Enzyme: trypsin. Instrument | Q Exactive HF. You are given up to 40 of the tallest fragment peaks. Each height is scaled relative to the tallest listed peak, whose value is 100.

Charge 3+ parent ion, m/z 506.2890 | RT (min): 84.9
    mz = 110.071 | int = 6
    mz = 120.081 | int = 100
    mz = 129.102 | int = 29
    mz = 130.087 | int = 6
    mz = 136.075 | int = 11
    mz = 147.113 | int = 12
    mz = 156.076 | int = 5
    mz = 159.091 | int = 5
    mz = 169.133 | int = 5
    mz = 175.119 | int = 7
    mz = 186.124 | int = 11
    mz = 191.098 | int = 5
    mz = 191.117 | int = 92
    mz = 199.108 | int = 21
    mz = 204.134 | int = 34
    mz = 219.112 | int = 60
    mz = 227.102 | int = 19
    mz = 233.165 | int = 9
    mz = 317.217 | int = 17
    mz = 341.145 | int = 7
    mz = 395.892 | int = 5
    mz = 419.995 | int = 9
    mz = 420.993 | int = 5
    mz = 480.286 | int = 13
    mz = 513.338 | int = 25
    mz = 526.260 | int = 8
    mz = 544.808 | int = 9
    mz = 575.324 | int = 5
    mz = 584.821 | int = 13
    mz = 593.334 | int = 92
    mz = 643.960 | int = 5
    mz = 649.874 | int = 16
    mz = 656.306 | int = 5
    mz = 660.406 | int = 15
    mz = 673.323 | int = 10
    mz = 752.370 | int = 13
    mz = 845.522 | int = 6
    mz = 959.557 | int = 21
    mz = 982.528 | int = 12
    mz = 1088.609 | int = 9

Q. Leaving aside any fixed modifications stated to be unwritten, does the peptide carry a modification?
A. No reportable modification.

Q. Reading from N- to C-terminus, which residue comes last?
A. That is lysine (K).

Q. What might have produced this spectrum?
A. AFIPENGKFPVIGK [99%]

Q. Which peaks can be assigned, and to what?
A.
y1+: 147.113
y2+: 204.134
y3+: 317.217
y5+: 513.338
y6+: 660.406
y8+: 845.522
y9+: 959.557
y9++: 480.286
y10+: 1088.609
y10++: 544.808
y11++: 593.334
y11+++: 395.892
y12++: 649.874
b2+: 219.112
y1-H2O+: 129.102
y1-NH3+: 130.087
y2-H2O+: 186.124
y11-NH3++: 584.821
a2+: 191.117
internal-PE-CO: 199.108
internal-PE: 227.102
internal-PEN: 341.145
internal-PENGK: 526.260
immonium F: 120.081